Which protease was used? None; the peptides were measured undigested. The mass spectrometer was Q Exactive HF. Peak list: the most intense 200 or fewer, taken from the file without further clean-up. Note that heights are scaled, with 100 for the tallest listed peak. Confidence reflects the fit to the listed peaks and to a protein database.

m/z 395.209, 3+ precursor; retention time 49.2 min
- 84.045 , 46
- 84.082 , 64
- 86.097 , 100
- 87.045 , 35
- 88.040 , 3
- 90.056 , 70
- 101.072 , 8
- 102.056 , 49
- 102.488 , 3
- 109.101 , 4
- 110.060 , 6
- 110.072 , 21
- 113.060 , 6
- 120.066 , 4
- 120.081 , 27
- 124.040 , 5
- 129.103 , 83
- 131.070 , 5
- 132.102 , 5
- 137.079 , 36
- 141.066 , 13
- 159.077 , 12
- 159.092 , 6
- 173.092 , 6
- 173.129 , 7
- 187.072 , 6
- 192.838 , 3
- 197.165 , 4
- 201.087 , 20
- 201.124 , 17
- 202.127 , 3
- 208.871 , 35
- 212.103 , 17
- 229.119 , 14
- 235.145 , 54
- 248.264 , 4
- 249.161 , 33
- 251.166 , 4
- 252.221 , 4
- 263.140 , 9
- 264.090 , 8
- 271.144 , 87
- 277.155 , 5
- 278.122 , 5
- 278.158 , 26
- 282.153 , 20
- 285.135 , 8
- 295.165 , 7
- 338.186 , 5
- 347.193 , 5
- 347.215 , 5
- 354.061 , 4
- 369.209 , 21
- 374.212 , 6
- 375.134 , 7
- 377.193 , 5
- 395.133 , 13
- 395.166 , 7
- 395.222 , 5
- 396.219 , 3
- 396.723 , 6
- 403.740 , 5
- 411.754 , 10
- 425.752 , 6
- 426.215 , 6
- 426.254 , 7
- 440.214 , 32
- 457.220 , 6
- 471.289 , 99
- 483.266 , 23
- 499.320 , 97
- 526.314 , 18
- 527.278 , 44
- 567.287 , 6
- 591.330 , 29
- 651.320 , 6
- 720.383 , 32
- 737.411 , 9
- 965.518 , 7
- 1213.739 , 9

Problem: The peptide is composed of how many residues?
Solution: Peptide length = 10 residues.

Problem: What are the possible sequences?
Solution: {"KIFHPNIDEA": "99%"}

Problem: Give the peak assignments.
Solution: imm(E-H2O) = 84.045; imm(K-NH3) = 84.082; imm(L/I) = 86.097; imm(D) = 88.040; y1 = 90.056; imm(E) = 102.056; imm(H) = 110.072; imm(F) = 120.081; y2-H2O = 201.087; b6++ = 369.209; b7++ = 425.752; int. PNID = 440.214; b8++ = 483.266; b4 = 526.314; b6-NH3 = 720.383; b6 = 737.411; b8 = 965.518

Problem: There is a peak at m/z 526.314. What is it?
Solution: The peak at m/z 526.314 is b4: the first 4 residues (KIFH), charge 1+.

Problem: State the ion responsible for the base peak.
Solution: The signal at m/z 86.097 corresponds to imm(L/I), namely the immonium ion of leucine or isoleucine.

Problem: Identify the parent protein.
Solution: Ubiquitin-conjugating enzyme E2 H (UBE2H, P62256), residues 73 to 82.

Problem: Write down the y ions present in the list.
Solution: y1.